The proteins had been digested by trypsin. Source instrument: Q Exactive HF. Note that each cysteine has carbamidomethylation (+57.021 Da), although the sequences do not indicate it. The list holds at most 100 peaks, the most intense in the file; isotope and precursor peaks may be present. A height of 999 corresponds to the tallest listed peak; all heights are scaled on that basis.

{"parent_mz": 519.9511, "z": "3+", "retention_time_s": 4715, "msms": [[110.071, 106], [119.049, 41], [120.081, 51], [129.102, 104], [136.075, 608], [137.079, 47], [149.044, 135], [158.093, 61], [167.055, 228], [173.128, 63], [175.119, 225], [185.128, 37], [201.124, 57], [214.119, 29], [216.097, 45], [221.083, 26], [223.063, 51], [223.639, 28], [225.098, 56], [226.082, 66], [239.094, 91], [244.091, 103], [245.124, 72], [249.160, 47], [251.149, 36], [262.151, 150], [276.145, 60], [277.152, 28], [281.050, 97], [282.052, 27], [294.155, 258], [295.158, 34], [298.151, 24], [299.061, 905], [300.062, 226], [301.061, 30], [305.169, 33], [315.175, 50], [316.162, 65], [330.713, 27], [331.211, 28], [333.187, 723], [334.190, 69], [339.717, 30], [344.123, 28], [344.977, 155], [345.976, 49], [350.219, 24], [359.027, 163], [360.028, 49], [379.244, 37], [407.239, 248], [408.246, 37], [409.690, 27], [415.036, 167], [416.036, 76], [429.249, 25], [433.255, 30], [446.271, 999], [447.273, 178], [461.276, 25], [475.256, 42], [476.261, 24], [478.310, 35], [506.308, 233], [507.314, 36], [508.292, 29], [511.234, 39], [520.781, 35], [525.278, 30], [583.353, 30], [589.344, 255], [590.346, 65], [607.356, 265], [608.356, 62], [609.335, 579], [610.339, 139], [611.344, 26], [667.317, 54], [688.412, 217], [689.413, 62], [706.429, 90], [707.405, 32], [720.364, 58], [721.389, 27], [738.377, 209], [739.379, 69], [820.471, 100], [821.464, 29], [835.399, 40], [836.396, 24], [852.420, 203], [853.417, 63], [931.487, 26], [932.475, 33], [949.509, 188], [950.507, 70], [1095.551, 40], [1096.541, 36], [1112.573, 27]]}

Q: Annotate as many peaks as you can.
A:
ion	m/z
imm H	110.071
a2	129.102
imm Y	136.075
imm Y isotope	137.079
y1-NH3	158.093
VT-CO internal	173.128
y1	175.119
LA internal	185.128
VT internal	201.124
VN internal	214.119
NE-CO internal	216.097
y4++	223.639
NE-H2O internal	226.082
NE internal	244.091
y2-NH3	245.124
YL-CO internal	249.160
HI internal	251.149
y2	262.151
b3-H2O	276.145
YL internal	277.152
b3	294.155
b3 isotope	295.158
y5++	305.169
y3-H2O	315.175
y3-NH3	316.162
y3	333.187
y3 isotope	334.190
VHI internal	350.219
a4	379.244
b4	407.239
b4 isotope	408.246
y4-NH3	429.249
y4	446.271
y4 isotope	447.273
b9++	475.256
a5	478.310
b5	506.308
b5 isotope	507.314
b6-H2O	589.344
b6-H2O isotope	590.346
b6	607.356
b6 isotope	608.356
y5	609.335
y5 isotope	610.339
y5 2nd isotope	611.344
b7-H2O	688.412
b7-H2O isotope	689.413
b7	706.429
y6-H2O	720.364
y6	738.377
y6 isotope	739.379
b8	820.471
y7-NH3	835.399
y7-NH3 isotope	836.396
y7	852.420
y7 isotope	853.417
b9-NH3	932.475
b9	949.509
b9 isotope	950.507
b10-NH3	1095.551
b10	1112.573

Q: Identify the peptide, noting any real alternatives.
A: GVHIVTVNEYLASR
Estimated probability: 99%

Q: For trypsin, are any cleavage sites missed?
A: Zero.

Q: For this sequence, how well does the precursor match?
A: With a calculated m/z of 519.9510, the error comes to +0.2 ppm.

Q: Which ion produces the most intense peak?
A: The peak at m/z 446.271 belongs to y4, i.e. the last 4 residues (LASR), charge 1+.

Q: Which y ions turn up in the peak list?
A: y1, y2, y3, y4, y5, y6 and y7.